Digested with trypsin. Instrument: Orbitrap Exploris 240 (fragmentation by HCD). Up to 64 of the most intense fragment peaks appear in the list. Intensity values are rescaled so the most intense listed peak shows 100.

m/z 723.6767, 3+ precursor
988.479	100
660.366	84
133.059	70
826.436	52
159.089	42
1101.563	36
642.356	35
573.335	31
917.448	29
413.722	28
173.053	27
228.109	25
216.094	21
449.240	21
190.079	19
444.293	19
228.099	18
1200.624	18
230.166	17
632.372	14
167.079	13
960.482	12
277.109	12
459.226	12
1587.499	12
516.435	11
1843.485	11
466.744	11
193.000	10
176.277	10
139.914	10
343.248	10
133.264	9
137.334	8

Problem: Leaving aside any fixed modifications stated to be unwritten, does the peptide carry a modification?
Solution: Yes. To be listed: a TMT 6/10/11-plex tag on the N-terminus and carbamidomethylation on C6.

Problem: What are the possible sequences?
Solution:
#1 [+229.1629]-LTESPC[+57.0215]ALVASQYGWSGN (firm, 99%)

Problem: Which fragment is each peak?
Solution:
133.059  y1
190.079  y2
277.109  y3
343.248  b1
444.293  b2
573.335  b3
660.366  b4
917.448  b6
988.479  b7
1101.563  b8
1200.624  b9
173.053  y2-NH3
642.356  b4-H2O
632.372  a4
960.482  a7
216.094  internal-SQ
159.089  immonium W
230.166  tag ion